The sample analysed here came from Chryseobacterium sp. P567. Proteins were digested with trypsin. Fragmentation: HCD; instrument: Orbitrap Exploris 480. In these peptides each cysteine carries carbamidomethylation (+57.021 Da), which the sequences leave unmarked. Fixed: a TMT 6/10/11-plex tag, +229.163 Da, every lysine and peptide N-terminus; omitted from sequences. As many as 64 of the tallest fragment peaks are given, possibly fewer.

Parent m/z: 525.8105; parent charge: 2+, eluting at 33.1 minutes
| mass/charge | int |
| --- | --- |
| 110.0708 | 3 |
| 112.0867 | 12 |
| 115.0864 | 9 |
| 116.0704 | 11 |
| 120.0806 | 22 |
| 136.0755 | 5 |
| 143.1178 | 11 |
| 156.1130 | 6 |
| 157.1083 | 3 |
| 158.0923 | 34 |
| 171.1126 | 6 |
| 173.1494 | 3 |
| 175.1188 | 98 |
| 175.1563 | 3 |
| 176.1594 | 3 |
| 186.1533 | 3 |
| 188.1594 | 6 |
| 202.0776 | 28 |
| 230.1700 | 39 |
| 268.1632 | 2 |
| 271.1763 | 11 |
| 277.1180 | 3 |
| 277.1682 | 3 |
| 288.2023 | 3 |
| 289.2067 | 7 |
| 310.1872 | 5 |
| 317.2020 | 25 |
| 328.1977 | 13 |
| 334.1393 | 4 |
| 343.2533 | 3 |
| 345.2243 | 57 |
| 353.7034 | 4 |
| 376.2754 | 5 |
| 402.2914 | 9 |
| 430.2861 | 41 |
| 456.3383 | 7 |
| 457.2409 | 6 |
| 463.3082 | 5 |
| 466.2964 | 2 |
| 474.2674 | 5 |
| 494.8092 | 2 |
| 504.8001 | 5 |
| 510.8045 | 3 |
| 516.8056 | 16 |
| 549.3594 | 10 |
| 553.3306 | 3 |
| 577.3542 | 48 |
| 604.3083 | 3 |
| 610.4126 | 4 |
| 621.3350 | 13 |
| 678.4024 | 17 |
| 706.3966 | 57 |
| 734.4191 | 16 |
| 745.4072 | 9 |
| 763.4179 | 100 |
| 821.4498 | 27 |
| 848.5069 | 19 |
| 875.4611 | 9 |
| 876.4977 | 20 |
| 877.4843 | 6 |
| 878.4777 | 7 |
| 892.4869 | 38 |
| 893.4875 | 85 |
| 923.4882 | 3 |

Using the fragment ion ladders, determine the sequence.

In neutral form, the 2+ precursor at m/z 525.8105 has a mass of 1049.606 Da.

y ladder as read from the C-terminus, with water plus a proton (19.018) as the base:
y1 175.1188: +156.1010 = R
y2 288.2023: +113.0835 = L/I
y3 345.2243: +57.0220 = G
y4 474.2674: +129.0431 = E
y5 621.3350: +147.0676 = F
y6 734.4191: +113.0841 = L/I
The last y ion falls 316.19 short of MH+, which corresponds to S with the terminal +229.16

Start at 1.007 (a proton) and follow the b series from the N-terminus:
b1 317.2020: +316.1947 = S with the terminal +229.16
b2 430.2861: +113.0841 = L/I
b3 577.3542: +147.0681 = F
b4 706.3966: +129.0424 = E
b5 763.4179: +57.0213 = G
b6 876.4977: +113.0798 = L/I
Gap from the last b ion to MH+ - H2O: 156.11 = R

The spectrum matches SLFEGLR, whose calculated mass is 1049.607 Da. Telling L from I takes more than these masses.

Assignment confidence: firm
Peak assignments: 763.4179 b5, 175.1188 y1, 706.3966 b4, 345.2243 y3, 577.3542 b3, 430.2861 b2, 230.1700 tag ion, 158.0923 y1-17, 317.2020 b1, 120.0806 imm F, 876.4977 b6, 848.5069 a6, 678.4024 a4, 734.4191 y6, 516.8056 p-18^2, 621.3350 y5, 328.1977 y3-17, 112.0867 imm R-17, 143.1178 int. GL-28, 271.1763 y2-17, 549.3594 a3, 402.2914 a2, 745.4072 b5-18, 289.2067 a1, 171.1126 int. GL, 457.2409 y4-17, 474.2674 y4, 334.1393 int. FEG, 157.1083 y1-18, 604.3083 y5-17, 277.1180 int. FE, 288.2023 y2